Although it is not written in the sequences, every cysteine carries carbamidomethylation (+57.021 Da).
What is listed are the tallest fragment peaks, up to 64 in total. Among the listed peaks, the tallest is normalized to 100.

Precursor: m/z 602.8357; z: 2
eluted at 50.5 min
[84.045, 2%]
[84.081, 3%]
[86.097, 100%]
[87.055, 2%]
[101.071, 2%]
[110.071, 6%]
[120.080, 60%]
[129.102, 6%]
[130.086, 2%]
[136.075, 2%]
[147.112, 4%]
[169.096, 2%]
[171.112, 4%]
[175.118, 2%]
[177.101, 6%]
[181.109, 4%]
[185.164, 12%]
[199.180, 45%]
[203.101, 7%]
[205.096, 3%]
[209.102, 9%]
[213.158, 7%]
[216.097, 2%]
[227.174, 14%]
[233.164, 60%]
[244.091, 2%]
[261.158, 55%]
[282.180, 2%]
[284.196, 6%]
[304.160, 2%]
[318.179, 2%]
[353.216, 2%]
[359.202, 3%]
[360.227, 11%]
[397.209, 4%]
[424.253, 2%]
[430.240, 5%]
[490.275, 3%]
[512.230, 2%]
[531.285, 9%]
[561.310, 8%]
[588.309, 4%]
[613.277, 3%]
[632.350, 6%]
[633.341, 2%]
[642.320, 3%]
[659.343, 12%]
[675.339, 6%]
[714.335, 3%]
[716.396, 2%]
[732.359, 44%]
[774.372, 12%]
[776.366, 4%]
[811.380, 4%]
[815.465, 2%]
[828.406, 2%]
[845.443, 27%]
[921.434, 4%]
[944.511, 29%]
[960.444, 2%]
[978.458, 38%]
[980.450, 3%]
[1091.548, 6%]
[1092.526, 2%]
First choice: FIVLGSGQVRE (confident, 99%)
Formula: C54H89N15O16; Calculated monoisotopic mass: 1203.6612 Da; Intensity explained: 62%; Bonds covered: 7 of 10; Protein: Gamma-glutamyl phosphate reductase (proA, A0A0K2GFW8); Organism: Nitrospira moscoviensis; Observed mass: 1203.657 Da
Assignments:
[84.045, 2%] "imm E-H2O"
[84.081, 3%] "unknown"
[86.097, 100%] "imm L/I"
[87.055, 2%] "unknown"
[101.071, 2%] "imm Q"
[110.071, 6%] "unknown"
[120.080, 60%] "imm F"
[129.102, 6%] "unknown"
[130.086, 2%] "unknown"
[136.075, 2%] "unknown"
[147.112, 4%] "unknown"
[169.096, 2%] "unknown"
[171.112, 4%] "internal LG"
[175.118, 2%] "unknown"
[177.101, 6%] "unknown"
[181.109, 4%] "unknown"
[185.164, 12%] "internal IV-CO"
[199.180, 45%] "unknown"
[203.101, 7%] "unknown"
[205.096, 3%] "unknown"
[209.102, 9%] "unknown"
[213.158, 7%] "internal IV"
[216.097, 2%] "unknown"
[227.174, 14%] "unknown"
[233.164, 60%] "a2"
[244.091, 2%] "unknown"
[261.158, 55%] "b2"
[282.180, 2%] "unknown"
[284.196, 6%] "unknown"
[304.160, 2%] "y2"
[318.179, 2%] "unknown"
[353.216, 2%] "unknown"
[359.202, 3%] "unknown"
[360.227, 11%] "b3"
[397.209, 4%] "unknown"
[424.253, 2%] "unknown"
[430.240, 5%] "unknown"
[490.275, 3%] "unknown"
[512.230, 2%] "unknown"
[531.285, 9%] "y4"
[561.310, 8%] "unknown"
[588.309, 4%] "y5"
[613.277, 3%] "unknown"
[632.350, 6%] "unknown"
[633.341, 2%] "unknown"
[642.320, 3%] "unknown"
[659.343, 12%] "unknown"
[675.339, 6%] "y6"
[714.335, 3%] "unknown"
[716.396, 2%] "unknown"
[732.359, 44%] "y7"
[774.372, 12%] "unknown"
[776.366, 4%] "unknown"
[811.380, 4%] "unknown"
[815.465, 2%] "unknown"
[828.406, 2%] "unknown"
[845.443, 27%] "y8"
[921.434, 4%] "unknown"
[944.511, 29%] "y9"
[960.444, 2%] "unknown"
[978.458, 38%] "unknown"
[980.450, 3%] "unknown"
[1091.548, 6%] "unknown"
[1092.526, 2%] "unknown"
Probably co-isolated: ILGFDQTARPS/2 at m/z 602.82, with y2 203.101, b2 227.174, b3 284.196, y3 359.202, y4 430.240, y6 659.343, y7 774.372, y8 921.434, y9 978.458, y10 1091.548

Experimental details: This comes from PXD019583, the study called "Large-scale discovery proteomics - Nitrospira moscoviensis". Species: Nitrospira moscoviensis. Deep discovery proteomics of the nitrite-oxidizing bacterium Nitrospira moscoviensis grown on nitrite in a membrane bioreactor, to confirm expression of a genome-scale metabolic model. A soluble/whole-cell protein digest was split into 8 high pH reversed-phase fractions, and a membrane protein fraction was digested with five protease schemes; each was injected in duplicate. The sample: run type: fraction series; strain: M-1; genome: NZ_CP011801.1; material: cells; medium: NOB mineral salts medium with nitrite; setting: membrane bioreactor, steady state; extract: soluble protein fraction, high pH reversed-phase fractionated; fraction: high pH fraction 6. Proteins were proteolysed with trypsin. Spectra were acquired on Q Exactive.